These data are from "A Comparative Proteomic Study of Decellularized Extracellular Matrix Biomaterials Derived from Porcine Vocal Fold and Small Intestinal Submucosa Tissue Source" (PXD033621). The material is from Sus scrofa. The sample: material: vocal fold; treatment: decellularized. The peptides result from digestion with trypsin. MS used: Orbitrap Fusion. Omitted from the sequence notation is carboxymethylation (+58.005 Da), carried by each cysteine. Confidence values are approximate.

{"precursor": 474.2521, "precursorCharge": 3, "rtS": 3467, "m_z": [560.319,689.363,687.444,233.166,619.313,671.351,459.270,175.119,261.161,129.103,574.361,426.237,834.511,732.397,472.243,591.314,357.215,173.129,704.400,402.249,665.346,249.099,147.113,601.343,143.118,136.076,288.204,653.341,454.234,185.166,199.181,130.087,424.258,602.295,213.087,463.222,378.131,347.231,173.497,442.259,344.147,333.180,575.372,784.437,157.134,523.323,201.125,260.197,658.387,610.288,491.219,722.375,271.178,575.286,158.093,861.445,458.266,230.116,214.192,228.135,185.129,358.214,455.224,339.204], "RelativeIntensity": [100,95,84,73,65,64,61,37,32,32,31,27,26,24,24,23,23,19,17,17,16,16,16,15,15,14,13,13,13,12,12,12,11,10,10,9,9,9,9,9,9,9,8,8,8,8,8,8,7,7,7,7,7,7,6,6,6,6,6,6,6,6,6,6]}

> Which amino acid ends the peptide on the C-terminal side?
R, that is, arginine.

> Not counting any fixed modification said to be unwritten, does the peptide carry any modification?
No modifications to list.

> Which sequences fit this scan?
KLDDFIETGNIR (0.99)

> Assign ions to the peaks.
y5 at 560.319, y6 at 689.363, internal FI-CO at 233.166, b5 at 619.313, y6-H2O at 671.351, y4 at 459.270, y1 at 175.119, internal FI at 261.161, b6 at 732.397, b4 at 472.243, a5 at 591.314, b3 at 357.215, a6 at 704.400, y3 at 402.249, y2 at 288.204, b4-H2O at 454.234, internal DDF at 378.131, internal LDD at 344.147, y7-H2O at 784.437, internal LDDF at 491.219, y2-NH3 at 271.178, y1-NH3 at 158.093, b7 at 861.445, a2 at 214.192, internal NI at 228.135, b3-H2O at 339.204

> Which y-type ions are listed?
y1, y2, y3, y4, y5 and y6.

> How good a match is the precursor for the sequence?
Computed m/z 474.2525, giving -0.9 ppm error.

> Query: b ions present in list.
b3, b4, b5, b6 and b7.

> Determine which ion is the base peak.
The peak at m/z 560.319 is assigned to y5, which represents the last 5 residues (TGNIR), charge 1+.